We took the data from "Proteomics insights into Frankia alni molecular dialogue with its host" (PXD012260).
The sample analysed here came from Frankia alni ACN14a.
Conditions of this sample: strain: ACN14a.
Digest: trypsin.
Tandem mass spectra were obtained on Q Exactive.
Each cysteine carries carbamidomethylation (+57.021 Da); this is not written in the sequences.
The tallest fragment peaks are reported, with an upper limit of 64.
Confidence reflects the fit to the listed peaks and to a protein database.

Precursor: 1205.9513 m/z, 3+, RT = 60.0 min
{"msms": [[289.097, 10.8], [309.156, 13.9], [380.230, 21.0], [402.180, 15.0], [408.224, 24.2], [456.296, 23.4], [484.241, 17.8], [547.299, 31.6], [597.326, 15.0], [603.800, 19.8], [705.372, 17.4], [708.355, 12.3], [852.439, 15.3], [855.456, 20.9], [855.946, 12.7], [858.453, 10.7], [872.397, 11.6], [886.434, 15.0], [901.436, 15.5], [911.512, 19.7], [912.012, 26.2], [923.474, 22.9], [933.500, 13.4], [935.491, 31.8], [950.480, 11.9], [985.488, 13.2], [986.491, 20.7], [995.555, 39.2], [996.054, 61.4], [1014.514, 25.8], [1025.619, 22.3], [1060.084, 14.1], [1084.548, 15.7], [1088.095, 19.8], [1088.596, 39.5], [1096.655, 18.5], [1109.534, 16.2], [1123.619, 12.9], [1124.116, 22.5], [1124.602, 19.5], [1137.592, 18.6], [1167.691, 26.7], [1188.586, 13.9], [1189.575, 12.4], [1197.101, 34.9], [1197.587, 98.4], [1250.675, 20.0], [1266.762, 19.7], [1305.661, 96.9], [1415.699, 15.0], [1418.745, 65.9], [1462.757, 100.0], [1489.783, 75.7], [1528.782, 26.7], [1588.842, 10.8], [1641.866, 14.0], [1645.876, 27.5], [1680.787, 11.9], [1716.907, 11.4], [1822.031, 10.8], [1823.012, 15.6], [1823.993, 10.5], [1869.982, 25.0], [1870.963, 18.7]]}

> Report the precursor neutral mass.
3614.832 Da, where the mass equals 3 times (m/z − 1.00728).

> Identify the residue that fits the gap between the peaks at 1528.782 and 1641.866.
A difference of 113.084 is observed; it matches leucine or isoleucine (L/I), residue mass 113.084.

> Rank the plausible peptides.
  GRTPTTSAELCQLILEEAGVAIVPGEAFGTPGFAR (prob. 0.99)

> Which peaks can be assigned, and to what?
1305.661 (y13); 1489.783 (y15); 1418.745 (y14); 547.299 (y5); 1645.876 (y17); 1528.782 (b14); 1014.514 (b10); 923.474 (y9); 603.800 (y12(2+)); 705.372 (y7); 1109.534 (y11); 901.436 (b9); 852.439 (y8); 1415.699 (b13); 402.180 (internal LCQ); 1641.866 (b15); 1188.586 (y12-18); 1189.575 (y12-17); 708.355 (b13(2+)); 950.480 (b17(2+)); 1716.907 (y18); 1588.842 (y16)

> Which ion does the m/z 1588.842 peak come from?
The annotation at m/z 1588.842 is y16, which stands for the last 16 residues (VAIVPGEAFGTPGFAR), charge 1+.